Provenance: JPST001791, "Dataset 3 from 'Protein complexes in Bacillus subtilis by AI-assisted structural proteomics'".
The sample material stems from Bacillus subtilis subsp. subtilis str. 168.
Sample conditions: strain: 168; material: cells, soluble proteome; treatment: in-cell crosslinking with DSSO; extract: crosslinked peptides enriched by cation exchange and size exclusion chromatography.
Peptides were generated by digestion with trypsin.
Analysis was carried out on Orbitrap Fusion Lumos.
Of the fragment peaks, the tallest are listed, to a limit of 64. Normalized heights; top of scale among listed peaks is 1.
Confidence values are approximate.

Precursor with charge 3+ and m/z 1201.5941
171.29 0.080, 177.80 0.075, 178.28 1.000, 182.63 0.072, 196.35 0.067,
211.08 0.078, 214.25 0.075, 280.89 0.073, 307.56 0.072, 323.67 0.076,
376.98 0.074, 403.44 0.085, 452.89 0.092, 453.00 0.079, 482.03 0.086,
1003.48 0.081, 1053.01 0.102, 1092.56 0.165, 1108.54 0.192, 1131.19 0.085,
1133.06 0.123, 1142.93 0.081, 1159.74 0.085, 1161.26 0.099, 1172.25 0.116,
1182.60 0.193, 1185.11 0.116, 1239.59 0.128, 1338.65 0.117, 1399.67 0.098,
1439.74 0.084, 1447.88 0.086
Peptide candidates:
  AARPMM(+15.99)TEGGSIVTLTYLGGELVMPNYNVM(+15.99)GVAK, 0.25
  AARPM(+15.99)MTEGGSIVTLTYLGGELVMPNYNVM(+15.99)GVAK, 0.25
Positional isomers that this scan does not fully resolve.
Fragment annotation (top candidate): 1108.54 y10; 1133.06 b22 2+; 1182.60 b23 2+; 1239.59 y11; 1338.65 y12